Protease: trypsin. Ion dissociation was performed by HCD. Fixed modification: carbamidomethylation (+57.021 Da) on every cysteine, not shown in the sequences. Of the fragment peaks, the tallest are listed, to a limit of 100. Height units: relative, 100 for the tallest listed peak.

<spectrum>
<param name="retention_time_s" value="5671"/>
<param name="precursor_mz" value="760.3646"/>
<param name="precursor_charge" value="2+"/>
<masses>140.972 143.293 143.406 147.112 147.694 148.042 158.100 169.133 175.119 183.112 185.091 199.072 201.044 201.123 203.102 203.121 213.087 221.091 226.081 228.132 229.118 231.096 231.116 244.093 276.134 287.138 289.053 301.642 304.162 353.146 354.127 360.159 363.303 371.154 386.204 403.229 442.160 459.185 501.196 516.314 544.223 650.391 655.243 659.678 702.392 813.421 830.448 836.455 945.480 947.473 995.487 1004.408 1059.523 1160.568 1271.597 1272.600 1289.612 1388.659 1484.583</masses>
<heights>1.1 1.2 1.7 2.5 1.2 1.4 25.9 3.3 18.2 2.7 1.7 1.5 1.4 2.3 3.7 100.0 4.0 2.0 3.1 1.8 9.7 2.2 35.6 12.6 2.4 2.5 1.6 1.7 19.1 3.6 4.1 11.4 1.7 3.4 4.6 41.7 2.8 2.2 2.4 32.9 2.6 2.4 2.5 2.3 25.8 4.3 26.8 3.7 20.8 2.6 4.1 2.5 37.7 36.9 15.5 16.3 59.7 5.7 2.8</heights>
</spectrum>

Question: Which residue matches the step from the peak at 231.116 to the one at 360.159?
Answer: The match is glutamate (E): gap 129.043, residue mass 129.043.

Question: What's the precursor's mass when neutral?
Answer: 1518.715 Da, found by subtracting 1.00728 from the m/z and multiplying the difference by 2.

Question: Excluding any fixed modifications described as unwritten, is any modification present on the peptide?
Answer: The answer is no.

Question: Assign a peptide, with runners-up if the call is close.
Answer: MVETNDQWIVER - high, 99%

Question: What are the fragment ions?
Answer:
mz,ion
203.121,a(2)
1289.612,y(10)
403.229,y(3)
1059.523,y(8)
1160.568,y(9)
231.116,b(2)
516.314,y(4)
830.448,y(6)
702.392,y(5)
945.480,y(7)
304.162,y(2)
175.119,y(1)
1272.600,y(10)-H2O+i
1271.597,y(10)-H2O
244.093,internal DQ
360.159,b(3)
229.118,internal VE
386.204,y(3)-NH3
813.421,y(6)-NH3
213.087,internal ET-H2O
203.102,internal ET-CO
287.138,y(2)-NH3
1004.408,b(8)
201.123,internal VE-CO
231.096,internal ET
459.185,internal TNDQ

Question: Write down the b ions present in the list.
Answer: b2, b3 and b8.

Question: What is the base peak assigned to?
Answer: The annotation at m/z 203.121 is a(2), which stands for the first 2 residues (MV), charge 1+, minus CO.